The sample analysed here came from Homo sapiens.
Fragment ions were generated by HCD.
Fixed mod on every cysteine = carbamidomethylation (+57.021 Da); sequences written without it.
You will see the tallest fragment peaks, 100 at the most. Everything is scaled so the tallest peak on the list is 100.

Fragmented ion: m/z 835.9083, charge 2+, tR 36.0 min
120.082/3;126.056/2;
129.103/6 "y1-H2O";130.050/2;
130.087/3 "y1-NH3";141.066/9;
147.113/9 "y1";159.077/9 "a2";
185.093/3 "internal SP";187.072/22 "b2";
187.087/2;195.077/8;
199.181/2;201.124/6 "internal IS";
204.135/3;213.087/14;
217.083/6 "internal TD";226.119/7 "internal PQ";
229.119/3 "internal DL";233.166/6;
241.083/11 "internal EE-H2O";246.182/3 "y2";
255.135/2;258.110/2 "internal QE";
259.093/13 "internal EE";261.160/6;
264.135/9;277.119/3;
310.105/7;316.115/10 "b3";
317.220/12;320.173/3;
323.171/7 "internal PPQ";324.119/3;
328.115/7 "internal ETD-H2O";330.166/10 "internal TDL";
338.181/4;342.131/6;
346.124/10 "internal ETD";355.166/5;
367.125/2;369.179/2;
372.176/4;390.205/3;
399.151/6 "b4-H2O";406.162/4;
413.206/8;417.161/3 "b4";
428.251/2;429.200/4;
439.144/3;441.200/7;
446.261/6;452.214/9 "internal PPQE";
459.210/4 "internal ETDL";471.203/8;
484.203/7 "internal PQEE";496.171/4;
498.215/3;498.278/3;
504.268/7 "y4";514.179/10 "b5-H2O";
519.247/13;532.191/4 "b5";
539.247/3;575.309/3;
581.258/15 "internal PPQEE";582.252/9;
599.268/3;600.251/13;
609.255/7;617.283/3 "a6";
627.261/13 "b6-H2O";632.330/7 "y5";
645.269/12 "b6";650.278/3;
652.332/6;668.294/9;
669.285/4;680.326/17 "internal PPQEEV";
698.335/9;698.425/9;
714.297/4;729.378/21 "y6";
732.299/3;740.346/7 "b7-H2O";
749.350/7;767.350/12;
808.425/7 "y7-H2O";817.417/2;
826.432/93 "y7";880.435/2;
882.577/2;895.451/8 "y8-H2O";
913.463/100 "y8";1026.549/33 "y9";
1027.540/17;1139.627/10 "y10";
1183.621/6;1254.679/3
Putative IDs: {"GEETDLISPPQEEVK": "99%"}
Mods: none
Chemical formula: C71H115N17O29
Error: -1.6 ppm
Matched intensity: 63%
Bond coverage: 12 of 14
Protein: Trans-Golgi network integral membrane protein 2 (TGOLN2, O43493)
Protein positions: 299-313
Order not shown by the fragments: G1-E2